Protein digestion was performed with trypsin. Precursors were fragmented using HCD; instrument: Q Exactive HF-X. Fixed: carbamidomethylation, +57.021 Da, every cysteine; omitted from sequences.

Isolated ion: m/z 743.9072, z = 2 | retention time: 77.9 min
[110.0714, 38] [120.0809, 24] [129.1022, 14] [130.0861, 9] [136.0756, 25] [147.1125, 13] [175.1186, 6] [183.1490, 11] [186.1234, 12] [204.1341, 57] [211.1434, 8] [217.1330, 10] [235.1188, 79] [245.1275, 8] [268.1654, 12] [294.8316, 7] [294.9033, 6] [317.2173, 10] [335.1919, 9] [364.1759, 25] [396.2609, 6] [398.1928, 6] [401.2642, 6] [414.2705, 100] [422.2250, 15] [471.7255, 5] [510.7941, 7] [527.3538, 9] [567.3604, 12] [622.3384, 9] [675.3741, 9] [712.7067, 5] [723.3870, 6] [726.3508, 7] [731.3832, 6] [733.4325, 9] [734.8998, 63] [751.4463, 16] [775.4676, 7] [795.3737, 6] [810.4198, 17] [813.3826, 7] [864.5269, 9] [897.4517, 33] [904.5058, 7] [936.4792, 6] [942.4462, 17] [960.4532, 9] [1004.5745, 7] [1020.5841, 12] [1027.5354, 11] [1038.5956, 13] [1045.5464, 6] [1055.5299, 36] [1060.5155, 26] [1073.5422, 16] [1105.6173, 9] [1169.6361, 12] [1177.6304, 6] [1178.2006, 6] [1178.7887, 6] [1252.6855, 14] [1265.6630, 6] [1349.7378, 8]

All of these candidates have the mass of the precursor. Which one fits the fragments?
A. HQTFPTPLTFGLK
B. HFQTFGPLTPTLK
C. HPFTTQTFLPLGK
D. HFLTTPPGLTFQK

C
Matched b and y ion counts: 5 for A, 3 for B, 15 for C and 3 for D.

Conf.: 99%
Assignments:
ion	m/z
immonium H	110.07
immonium F	120.08
y1-H2O	129.10
y1-NH3	130.09
y1	147.11
internal LP-CO	183.15
y2-H2O	186.12
y2	204.13
internal LP	211.14
internal PF-CO	217.13
b2	235.12
internal PF	245.13
internal PLG	268.17
y3	317.22
b3-H2O	364.18
y4-H2O	396.26
b7-H2O^2	398.19
y4	414.27
b8-H2O^2	471.73
y5	527.35
y12^2	675.37
parent-H2O^2	734.90
y7	775.47
b7-H2O	795.37
b7	813.38
b8-H2O	942.45
b8	960.45
y9	1004.57
a9	1045.55
b9-H2O	1055.53
b9	1073.54
y10	1105.62
y11	1252.69
b11-H2O	1265.66
y12	1349.74
Probably co-isolated: TIRPVPSLSSMYSSTSLSSTK, 3+, precursor 743.72. Ions: y3 335.19, y4 422.23, b5 567.36, y6 622.34, y7 723.39, b7 751.45, y8 810.42, b8 864.53, y9 897.45, b10 1038.60, y10 1060.52, b11 1169.64